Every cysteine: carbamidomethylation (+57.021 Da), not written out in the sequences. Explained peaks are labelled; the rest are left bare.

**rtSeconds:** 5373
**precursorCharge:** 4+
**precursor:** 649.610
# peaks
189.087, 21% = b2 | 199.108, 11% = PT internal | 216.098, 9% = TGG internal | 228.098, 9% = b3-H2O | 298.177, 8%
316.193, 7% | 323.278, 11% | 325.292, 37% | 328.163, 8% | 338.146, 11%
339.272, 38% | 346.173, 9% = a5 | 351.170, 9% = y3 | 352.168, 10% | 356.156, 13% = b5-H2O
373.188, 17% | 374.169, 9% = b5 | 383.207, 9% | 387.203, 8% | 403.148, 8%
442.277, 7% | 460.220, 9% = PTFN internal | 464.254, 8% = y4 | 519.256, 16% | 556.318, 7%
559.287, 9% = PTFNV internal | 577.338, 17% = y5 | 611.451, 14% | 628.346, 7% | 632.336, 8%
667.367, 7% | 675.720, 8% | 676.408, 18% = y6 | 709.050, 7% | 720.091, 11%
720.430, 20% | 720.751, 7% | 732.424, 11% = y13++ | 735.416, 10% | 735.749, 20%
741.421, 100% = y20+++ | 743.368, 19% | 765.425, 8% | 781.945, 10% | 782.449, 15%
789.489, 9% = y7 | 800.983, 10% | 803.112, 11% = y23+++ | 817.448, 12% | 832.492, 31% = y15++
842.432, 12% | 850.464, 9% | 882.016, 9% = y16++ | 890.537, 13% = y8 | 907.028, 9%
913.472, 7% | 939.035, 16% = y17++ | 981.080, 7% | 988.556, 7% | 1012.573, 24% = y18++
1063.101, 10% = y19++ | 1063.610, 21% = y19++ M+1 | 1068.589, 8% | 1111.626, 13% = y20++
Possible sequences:
1. STGGAPTFNVTVTKTDKTLVLLM(+15.99)GK, 99%
Mods: oxidation on M23; Elemental formula: C114H195N29O37S; Theoretical neutral mass: 2594.3989 Da; Intensity explained: 48%; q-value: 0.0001; Source protein: Profilin-1 (PFN1, P07737); Location: 92-116; Taxon: Homo sapiens; Order taken from the database: S1-T2, G3-A5, T11-V12, T13-K17, M23-K25

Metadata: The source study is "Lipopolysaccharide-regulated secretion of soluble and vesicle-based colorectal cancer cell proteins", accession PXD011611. This sample is of Homo sapiens origin. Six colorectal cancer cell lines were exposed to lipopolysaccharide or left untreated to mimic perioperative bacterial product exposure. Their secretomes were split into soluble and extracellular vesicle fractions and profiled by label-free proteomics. Sample conditions: health: colorectal cancer. For digestion, trypsin was used. The fragmentation method was HCD, and the measurements were made on Q Exactive.